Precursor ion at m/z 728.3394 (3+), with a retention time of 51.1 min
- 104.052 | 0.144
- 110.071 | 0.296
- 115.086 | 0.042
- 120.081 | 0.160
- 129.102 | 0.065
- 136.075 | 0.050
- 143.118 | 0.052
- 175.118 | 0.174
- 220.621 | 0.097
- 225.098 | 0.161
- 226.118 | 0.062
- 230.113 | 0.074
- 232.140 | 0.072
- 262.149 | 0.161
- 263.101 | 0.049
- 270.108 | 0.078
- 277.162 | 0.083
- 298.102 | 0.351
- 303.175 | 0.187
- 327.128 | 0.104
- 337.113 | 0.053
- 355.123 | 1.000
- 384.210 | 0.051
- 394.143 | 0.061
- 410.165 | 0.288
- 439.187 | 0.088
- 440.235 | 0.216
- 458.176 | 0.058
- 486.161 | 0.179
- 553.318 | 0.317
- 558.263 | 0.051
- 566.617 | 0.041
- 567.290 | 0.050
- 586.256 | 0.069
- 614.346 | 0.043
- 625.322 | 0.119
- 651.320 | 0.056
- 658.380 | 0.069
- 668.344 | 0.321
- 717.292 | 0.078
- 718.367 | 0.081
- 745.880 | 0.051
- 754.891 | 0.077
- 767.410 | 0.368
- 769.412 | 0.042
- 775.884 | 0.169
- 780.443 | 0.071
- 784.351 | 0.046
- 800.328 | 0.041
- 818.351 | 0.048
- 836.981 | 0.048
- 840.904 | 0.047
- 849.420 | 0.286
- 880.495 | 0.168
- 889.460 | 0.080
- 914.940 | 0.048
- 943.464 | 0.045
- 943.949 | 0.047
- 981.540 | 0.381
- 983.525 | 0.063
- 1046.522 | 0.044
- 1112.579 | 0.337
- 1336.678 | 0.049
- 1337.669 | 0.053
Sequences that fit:
1. (pyro)-QDAGMFDVSHMTIVDLHGAR, firm, 99%
PTMs: cyclisation to pyroglutamate on the N-terminus
Chemical formula: C93H143N27O30S2
Backbone bonds with an ion: 16 of 19
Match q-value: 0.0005
Observed mass: 2181.996 Da
Fragment ions:
104.05,imm. M
110.07,imm. H
120.08,imm. F
175.12,y1
220.62,y4^2+
225.10,SH internal
263.10,FD internal
270.11,a3
277.16,y5^2+
298.10,b3
303.18,y3
327.13,a4
337.11,b4-18
355.12,b4
384.21,y7^2+
394.14,MFD internal
440.24,y4
486.16,b5
553.32,y5
625.32,y11^2+
651.32,y6-17
668.34,y6
718.37,y13^2+
767.41,y7
775.88,y14^2+
840.90,y15-17^2+
849.42,y15^2+
880.50,y8
914.94,y16^2+
981.54,y9
1112.58,y10
1336.68,y12

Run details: Digestion protease: trypsin. Spectra were acquired on Q Exactive HF-X.